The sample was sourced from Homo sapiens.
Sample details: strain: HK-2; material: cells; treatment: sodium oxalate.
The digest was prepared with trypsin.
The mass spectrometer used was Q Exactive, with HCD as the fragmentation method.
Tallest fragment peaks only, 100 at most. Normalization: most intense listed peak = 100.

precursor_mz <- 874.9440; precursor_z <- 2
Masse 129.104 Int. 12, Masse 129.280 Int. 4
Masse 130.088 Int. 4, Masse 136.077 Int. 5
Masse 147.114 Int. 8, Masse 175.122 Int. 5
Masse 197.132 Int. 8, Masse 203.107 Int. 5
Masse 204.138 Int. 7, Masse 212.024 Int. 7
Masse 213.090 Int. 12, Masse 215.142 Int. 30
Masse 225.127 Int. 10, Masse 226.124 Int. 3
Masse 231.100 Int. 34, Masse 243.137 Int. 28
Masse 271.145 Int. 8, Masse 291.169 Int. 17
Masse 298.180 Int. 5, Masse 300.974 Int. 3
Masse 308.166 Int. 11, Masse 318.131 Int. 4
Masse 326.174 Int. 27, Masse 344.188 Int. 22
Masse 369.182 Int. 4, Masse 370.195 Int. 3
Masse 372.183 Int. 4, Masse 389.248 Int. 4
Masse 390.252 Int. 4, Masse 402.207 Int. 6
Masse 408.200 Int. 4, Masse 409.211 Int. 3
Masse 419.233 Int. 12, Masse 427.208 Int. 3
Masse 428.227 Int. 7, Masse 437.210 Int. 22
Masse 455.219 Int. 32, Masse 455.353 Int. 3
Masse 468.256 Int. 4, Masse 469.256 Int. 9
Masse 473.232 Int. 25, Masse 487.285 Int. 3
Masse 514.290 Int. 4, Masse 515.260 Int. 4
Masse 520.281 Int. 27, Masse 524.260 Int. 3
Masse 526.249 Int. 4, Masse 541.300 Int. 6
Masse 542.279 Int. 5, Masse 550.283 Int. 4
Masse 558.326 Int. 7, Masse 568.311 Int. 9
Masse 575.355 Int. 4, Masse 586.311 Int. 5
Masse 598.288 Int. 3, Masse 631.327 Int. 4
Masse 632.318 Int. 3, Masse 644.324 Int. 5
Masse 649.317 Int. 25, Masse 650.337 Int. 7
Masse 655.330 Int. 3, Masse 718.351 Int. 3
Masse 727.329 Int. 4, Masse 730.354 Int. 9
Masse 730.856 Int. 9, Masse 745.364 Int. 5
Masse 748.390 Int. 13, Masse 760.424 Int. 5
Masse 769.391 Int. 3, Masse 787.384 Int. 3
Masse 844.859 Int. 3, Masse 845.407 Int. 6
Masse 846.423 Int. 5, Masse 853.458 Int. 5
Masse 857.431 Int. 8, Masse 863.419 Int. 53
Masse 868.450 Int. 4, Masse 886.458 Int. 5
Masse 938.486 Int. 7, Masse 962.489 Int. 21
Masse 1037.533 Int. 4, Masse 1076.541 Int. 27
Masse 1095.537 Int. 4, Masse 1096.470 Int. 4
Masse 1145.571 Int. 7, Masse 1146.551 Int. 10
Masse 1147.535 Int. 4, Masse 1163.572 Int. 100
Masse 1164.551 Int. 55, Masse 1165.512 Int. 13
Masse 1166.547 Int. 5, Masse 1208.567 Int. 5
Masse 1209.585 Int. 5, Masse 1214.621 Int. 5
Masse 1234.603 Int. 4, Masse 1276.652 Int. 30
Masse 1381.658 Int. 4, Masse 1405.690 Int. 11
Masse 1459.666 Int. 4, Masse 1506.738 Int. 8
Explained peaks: 147.114 y(1) +K; 204.138 y(2) +G; 291.169 y(3) +S; 419.233 y(4) +Q; 520.281 y(5) +T; 649.317 y(6) +E; 748.390 y(7) +V; 863.419 y(8) +D; 962.489 y(9) +V; 1076.541 y(10) +N; 1163.572 y(11) +S; 1276.652 y(12) +I; 1405.690 y(13) +E; 1506.738 y(14) +T; 243.137 b(2) +EL; 344.188 b(3) +T; 473.232 b(4) +E; 586.311 b(5) +I; 787.384 b(7) +SN; 886.458 b(8) +V; 129.104 y(1)-H2O; 130.088 y(1)-NH3; 402.207 y(4)-NH3; 845.407 y(8)-H2O; 1145.571 y(11)-H2O; 1146.551 y(11)-NH3; 745.364 y(14)-NH3^2; 225.127 b(2)-H2O; 326.174 b(3)-H2O; 455.219 b(4)-H2O; 568.311 b(5)-H2O; 655.330 b(6)-H2O; 769.391 b(7)-H2O; 868.450 b(8)-H2O; 215.142 a(2); 203.107 internal-TE-CO; 213.090 internal-TE-H2O; 231.100 internal-TE
Candidate: ELTEISNVDVETQSGK
Reliability: 0.99
PTMs: none
Chemical formula: C72H121N19O31
Monoisotopic mass: 1747.8476 Da
Mass error: +14.8 ppm
Matched intensity: 64%
Cleavages seen: 14 of 15
Protein match: Neuroblast differentiation-associated protein AHNAK (AHNAK, Q09666)
Residues: 188-203
Observed mass: 1747.873 Da
Termini: one end was not made by the enzyme